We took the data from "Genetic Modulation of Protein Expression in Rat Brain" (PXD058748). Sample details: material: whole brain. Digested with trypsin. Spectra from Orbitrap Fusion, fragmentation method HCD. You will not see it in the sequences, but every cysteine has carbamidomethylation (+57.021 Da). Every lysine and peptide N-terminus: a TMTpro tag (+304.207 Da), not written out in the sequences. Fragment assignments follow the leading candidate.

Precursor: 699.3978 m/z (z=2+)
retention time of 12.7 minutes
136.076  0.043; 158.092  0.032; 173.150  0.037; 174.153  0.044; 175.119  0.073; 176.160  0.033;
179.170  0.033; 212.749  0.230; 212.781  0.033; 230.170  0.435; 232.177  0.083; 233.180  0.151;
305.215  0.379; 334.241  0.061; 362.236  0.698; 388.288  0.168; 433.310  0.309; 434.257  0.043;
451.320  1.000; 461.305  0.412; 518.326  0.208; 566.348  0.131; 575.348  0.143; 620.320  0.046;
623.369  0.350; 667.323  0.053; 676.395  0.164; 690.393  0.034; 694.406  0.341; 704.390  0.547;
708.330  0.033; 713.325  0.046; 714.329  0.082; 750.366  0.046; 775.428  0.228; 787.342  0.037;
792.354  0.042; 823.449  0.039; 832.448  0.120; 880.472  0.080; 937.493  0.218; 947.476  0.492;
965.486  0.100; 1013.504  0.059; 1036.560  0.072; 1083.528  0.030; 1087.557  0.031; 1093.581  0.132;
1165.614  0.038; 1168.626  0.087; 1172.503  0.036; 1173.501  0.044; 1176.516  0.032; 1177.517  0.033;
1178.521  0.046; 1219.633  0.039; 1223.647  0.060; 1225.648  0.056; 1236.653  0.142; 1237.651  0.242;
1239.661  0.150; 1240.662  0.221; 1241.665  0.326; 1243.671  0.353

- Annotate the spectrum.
  - y1, 451.32
- y2, 566.35
- y3, 623.37
- y4, 694.41
- y5, 823.45
- y6, 880.47
- y7, 937.49
- y8, 1036.56
- b1, 362.24
- b2, 461.31
- b3, 518.33
- b4, 575.35
- b5, 704.39
- b6, 775.43
- b7, 832.45
- b8, 947.48
- y4-H2O, 676.40
- a1, 334.24
- a2, 433.31
- prec-H2O(2+), 690.39
- cleaved tag, 305.22

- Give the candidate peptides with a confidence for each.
  1. GVGGEAGDK, 99%